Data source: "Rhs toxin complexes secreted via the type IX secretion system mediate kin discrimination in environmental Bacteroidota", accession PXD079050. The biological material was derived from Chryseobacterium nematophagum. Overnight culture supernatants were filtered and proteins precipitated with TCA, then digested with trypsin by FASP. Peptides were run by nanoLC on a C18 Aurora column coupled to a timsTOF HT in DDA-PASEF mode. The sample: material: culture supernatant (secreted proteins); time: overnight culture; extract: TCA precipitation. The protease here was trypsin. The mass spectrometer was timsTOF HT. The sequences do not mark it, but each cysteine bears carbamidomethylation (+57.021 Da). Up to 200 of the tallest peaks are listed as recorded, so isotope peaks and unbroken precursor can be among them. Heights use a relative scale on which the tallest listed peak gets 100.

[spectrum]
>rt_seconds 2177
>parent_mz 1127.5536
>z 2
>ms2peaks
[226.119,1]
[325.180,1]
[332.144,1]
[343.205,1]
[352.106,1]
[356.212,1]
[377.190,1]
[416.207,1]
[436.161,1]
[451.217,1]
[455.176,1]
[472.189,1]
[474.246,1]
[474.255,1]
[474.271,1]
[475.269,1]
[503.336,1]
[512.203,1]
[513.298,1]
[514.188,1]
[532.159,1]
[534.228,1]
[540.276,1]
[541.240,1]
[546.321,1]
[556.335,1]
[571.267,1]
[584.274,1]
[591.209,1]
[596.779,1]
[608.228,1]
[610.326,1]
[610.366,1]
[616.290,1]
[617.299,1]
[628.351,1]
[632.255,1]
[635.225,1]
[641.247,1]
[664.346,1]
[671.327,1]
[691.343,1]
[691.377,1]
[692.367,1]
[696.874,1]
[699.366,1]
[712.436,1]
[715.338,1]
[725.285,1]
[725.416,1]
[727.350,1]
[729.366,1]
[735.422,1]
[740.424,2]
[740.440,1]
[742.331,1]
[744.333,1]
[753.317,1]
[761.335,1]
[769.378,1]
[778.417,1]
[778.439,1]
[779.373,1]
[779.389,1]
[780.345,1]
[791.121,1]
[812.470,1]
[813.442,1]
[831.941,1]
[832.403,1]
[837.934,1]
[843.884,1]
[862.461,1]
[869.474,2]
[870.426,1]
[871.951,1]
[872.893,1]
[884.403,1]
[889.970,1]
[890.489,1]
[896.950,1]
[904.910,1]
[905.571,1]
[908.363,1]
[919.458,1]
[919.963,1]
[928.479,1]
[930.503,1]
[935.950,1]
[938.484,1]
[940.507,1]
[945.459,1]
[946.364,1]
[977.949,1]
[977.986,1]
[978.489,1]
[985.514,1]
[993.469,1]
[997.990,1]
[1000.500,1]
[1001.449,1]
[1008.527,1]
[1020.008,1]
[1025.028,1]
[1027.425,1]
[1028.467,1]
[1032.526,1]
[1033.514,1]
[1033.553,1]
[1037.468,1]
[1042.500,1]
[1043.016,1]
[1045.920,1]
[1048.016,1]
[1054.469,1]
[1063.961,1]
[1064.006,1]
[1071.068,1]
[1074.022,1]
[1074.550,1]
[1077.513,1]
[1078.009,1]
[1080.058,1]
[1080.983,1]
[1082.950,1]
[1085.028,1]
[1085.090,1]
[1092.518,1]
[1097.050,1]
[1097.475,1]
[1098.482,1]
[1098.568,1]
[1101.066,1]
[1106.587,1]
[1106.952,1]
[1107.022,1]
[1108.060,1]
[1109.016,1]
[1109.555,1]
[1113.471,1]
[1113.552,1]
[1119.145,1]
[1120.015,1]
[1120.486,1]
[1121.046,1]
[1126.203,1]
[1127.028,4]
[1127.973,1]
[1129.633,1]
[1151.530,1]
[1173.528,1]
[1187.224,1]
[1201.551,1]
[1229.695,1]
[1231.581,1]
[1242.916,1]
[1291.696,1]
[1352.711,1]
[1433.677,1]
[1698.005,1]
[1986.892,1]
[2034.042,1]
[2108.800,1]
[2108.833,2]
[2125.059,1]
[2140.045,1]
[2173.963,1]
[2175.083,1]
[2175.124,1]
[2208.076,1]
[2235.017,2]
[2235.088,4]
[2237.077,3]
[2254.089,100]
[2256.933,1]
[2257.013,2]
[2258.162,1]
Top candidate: GIVDKNIEAYNEESFAPQTK selected as M+1
Probability: 35%
Could also be: GIVDKNIEAYNEESFAPQ[+0.9840]TK - 15%; GIVDKNIEAYN[+0.9840]EESFAPQTK - 10%; anything else - 40%
Marked peaks, taking the likeliest candidate:
  513.298 b5
  610.326 b6-17
  691.377 y6
  712.436 a7
  740.424 b7
  778.417 y7
  869.474 b8
  940.507 b9